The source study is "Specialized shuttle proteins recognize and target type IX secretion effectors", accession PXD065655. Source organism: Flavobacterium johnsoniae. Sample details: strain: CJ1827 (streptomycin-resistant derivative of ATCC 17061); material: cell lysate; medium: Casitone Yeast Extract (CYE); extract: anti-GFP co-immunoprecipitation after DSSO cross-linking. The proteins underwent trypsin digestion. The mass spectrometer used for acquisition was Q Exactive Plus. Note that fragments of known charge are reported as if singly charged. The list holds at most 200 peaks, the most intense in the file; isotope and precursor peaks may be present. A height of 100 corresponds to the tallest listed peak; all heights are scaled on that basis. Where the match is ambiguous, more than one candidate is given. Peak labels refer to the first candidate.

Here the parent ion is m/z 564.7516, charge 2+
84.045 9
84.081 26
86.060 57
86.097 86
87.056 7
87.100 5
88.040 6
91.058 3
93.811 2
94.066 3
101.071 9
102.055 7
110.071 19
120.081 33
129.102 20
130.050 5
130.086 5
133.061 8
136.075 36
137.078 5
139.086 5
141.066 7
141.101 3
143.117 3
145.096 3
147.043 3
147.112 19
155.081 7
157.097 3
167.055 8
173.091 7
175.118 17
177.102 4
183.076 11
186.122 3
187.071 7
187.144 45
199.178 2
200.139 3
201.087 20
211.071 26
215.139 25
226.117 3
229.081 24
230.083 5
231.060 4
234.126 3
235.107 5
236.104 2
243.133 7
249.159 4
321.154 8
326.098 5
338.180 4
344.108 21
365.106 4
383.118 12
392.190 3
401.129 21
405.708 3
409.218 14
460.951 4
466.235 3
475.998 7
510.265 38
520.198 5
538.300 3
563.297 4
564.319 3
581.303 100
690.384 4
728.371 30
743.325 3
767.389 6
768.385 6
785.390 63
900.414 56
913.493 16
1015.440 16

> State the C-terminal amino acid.
R, arginine.

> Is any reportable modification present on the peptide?
Yes, the peptide carries acetylation on the N-terminus.

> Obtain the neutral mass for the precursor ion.
The calculation (m/z − 1.00728) × 2 returns 1127.489 Da.

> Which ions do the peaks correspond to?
[(175.12, "y1"), (338.18, "y2"), (409.22, "y3"), (510.27, "y4"), (581.30, "y5"), (728.37, "y6"), (785.39, "y7"), (900.41, "y8"), (1015.44, "y9"), (229.08, "b2"), (344.11, "b3"), (401.13, "b4"), (321.15, "y2-NH3"), (392.19, "y3-NH3"), (211.07, "b2-H2O"), (326.10, "b3-H2O"), (383.12, "b4-H2O"), (86.06, "a1"), (201.09, "a2"), (145.10, "internal AT-CO"), (155.08, "internal AT-H2O"), (173.09, "internal AT"), (231.06, "internal DD"), (235.11, "internal AY"), (88.04, "immonium D"), (120.08, "immonium F"), (136.08, "immonium Y"), (137.08, "immonium Y 13C"), (230.08, "b2 13C")]

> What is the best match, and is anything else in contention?
[Acetyl]-ADDGFATAYR
How sure: very likely

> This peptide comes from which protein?
Dipeptidyl-peptidase (SAMN05444388_103407, A0A1M5LBB3), residues 537 to 546; the same sequence is also encoded elsewhere (other genes: 1).

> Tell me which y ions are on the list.
y1, y2, y3, y4, y5, y6, y7, y8 and y9.

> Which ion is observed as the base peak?
The ion observed at m/z 581.303 is y5. It represents the last 5 residues (ATAYR), charge 1+.

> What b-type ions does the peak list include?
b2, b3 and b4.